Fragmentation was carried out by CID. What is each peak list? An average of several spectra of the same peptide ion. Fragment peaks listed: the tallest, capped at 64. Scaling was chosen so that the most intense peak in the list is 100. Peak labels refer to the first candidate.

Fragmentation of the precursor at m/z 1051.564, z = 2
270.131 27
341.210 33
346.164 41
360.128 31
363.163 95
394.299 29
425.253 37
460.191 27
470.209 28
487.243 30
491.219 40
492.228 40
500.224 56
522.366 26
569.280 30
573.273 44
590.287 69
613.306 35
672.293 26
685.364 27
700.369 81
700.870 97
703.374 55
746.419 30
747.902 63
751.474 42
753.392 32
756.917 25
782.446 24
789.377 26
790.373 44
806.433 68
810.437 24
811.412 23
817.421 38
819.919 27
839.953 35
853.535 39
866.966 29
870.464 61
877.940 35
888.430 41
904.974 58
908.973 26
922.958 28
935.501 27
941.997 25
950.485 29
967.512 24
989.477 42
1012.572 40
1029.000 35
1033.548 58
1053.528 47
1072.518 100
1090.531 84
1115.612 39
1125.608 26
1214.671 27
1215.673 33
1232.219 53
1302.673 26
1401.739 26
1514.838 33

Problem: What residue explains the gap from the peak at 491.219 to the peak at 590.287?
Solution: It works out to 99.068, which fits valine (V) (residue mass 99.068).

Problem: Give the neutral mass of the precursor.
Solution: 2101.113 Da; that is (m/z − 1.00728) times 2.

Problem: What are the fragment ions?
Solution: 363.163 (y3+), 491.219 (y4+), 590.287 (y5+), 703.374 (y6+), 1012.572 (y9+), 1214.671 (y11+), 470.209 (b5+), 569.280 (b6+), 789.377 (b8+), 888.430 (b9+), 989.477 (b10+), 1090.531 (b11+), 573.273 (y5-NH3+), 1072.518 (b11-H2O+), 341.210 (LVQ internal), 360.128 (QC(+57.02)A internal), 1215.673 (y11+ 13C)

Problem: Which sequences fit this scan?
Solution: VSGPEVGYVTTPIVLVQC(+57.02)AL
Chance of being right: 0.99